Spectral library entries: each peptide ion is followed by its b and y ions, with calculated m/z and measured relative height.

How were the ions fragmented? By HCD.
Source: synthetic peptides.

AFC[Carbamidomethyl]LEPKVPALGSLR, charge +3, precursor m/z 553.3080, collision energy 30
175.119 36 y1
219.113 148 b2
273.174 19 y5 2+
357.219 463 y7 2+
375.235 39 y3
379.143 172 b3
406.753 15 y8 2+
432.257 349 y4
470.801 14 y9 2+
492.228 30 b4
519.327 382 y10 2+
545.341 290 y5
583.848 32 y11 2+
616.378 192 y6
621.270 73 b5
640.390 165 y12 2+
713.430 999 y7
720.406 758 y13 2+
793.940 79 y14 2+
812.499 160 y8
846.418 19 b7
940.594 37 y9
945.486 135 b8
1037.647 215 y10
1113.576 50 b10
1166.689 14 y11

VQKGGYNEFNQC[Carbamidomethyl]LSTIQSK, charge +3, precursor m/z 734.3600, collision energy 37
147.113 275 y1
228.134 381 b2
234.145 627 y2
362.203 515 y3
413.251 49 b4
475.287 396 y4
576.335 435 y5
633.336 137 b6
663.367 999 y6
747.378 119 b7
776.451 513 y7
876.421 285 b8
920.438 44 b16 2+
936.482 419 y8
1023.489 73 b9
1064.541 78 y9
1137.532 78 b10
1178.583 114 y10
1265.591 71 b11

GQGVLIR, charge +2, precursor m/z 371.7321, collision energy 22
175.119 80 y1
186.087 380 b2
243.109 67 b3
250.681 9 y4 2+
279.192 2 y5 2+
288.203 97 y2
342.177 21 b4
343.221 19 y6 2+
401.287 329 y3
455.261 4 b5
500.355 77 y4
557.377 999 y5
568.345 2 b6

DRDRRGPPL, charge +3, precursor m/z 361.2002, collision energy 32
229.155 999 y2
272.135 302 b2
326.207 377 y3
348.219 434 y6 2+
350.186 66 b5 2+
378.697 120 b6 2+
387.162 577 b3
405.733 89 y7 2+
427.223 41 b7 2+
475.749 88 b8 2+
539.330 47 y5
543.263 83 b4

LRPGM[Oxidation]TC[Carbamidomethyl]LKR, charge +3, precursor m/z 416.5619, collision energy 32
175.119 783 y1
208.653 68 y3 2+
212.637 20 b4 2+
270.192 673 b2
286.155 216 b5 2+
288.668 298 y4 2+
303.214 606 y2
336.679 46 b6 2+
339.192 173 y5 2+
412.710 25 y6 2+
416.298 999 y3
424.267 635 b4
441.220 68 y7 2+
489.747 355 y8 2+
567.797 80 y9 2+
571.302 220 b5
576.329 902 y4
672.350 91 b6
677.376 443 y5
824.412 12 y6
832.380 31 b7
881.433 81 y7
945.464 12 b8

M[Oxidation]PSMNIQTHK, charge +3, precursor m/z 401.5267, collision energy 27
147.113 410 y1
245.095 242 b2
284.172 336 y2
313.685 246 y5 2+
332.127 41 b3
370.706 247 y6 2+
385.219 934 y3
463.168 59 b4
479.742 331 y8 2+
513.278 793 y4
528.269 999 y9 2+
577.211 674 b5
626.362 209 y5
740.405 305 y6
871.445 159 y7
958.477 189 y8

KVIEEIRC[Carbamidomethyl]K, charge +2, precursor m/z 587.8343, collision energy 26
228.171 155 b2
307.143 42 y2
341.255 92 b3
463.245 60 y3
470.297 65 b4
474.253 238 y7 2+
514.781 29 b8 2+
523.787 742 y8 2+
576.329 143 y4
599.340 52 b5
705.371 198 y5
712.424 44 b6
834.414 405 y6
868.525 51 b7
947.498 999 y7
1046.566 426 y8

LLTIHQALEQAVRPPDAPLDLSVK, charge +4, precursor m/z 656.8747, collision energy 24
147.113 59 y1
227.175 359 b2
328.223 26 b3
386.234 195 y7 2+
389.235 127 b7 2+
421.753 30 y8 2+
445.777 78 b8 2+
446.297 53 y4
510.298 140 b9 2+
574.327 170 b10 2+
576.319 86 y11 2+
609.846 37 b11 2+
654.370 193 y12 2+
674.408 54 y6
703.904 357 y13 2+
728.731 138 y20 3+
739.422 528 y14 2+
771.461 63 y7
777.462 245 b7
800.108 999 y22 3+
803.452 623 y15 2+
837.802 191 y23 3+
867.973 339 y16 2+
890.546 131 b8
924.515 62 y17 2+
927.515 110 b17 2+
1019.588 97 b9

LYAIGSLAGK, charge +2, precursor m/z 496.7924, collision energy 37
147.113 96 y1
204.134 403 y2
275.171 727 y3
277.155 880 b2
348.192 278 b3
388.255 250 y4
475.287 187 y5
532.309 925 y6
605.329 12 b6
645.393 479 y7
716.430 999 y8
879.493 194 y9